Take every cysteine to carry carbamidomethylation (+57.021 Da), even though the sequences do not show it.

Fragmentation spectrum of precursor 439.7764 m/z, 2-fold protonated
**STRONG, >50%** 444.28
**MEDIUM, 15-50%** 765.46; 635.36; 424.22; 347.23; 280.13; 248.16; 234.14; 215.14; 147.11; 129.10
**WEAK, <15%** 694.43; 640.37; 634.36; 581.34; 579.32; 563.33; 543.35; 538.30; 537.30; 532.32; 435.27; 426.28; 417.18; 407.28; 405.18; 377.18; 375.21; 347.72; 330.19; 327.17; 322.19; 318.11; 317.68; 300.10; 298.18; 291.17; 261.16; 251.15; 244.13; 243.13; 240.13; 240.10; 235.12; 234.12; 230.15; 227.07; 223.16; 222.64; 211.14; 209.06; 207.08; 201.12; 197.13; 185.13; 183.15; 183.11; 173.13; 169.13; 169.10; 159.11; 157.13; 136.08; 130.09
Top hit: LALHPISK, 99%
Precursor mass error: -0.3 ppm
Matched intensity: 54%
Neutral mass: 877.538 Da
Residues whose order the peaks leave open: none
Fragment annotation: 444.28 -> y4+, 765.46 -> y7+, 147.11 -> y1+, 129.10 -> y1-H2O+, 347.23 -> y3+, 234.14 -> y2+, 185.13 -> b2+, 157.13 -> a2+, 563.33 -> y5-H2O+, 694.43 -> y6+, 211.14 -> int. PI, 581.34 -> y5+, 298.18 -> int. PIS, 183.15 -> int. PI-CO, 130.09 -> y1-NH3+, 322.19 -> int. ALH, 426.28 -> y4-H2O+, 251.15 -> int. LH, 291.17 -> y5++, 435.27 -> b4+, 235.12 -> int. HP, 222.64 -> y4++, 183.11 -> int. IS-H2O, 201.12 -> int. IS, 347.72 -> y6++, 407.28 -> a4+, 173.13 -> int. IS-CO, 532.32 -> b5+, 223.16 -> int. LH-CO

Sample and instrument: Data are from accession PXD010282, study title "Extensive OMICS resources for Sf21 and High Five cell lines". Organisms in this study: Spodoptera frugiperda and Trichoplusia ni. Experimental condition: strain: High Five; material: cells; extract: tryptic peptides, high pH reversed-phase prefractionated; method: MaxQuant Andromeda peak list, HCD FTMS. Enzyme used for proteolysis: trypsin. Where isotope peaks gave a fragment's charge, it was converted to its singly charged m/z.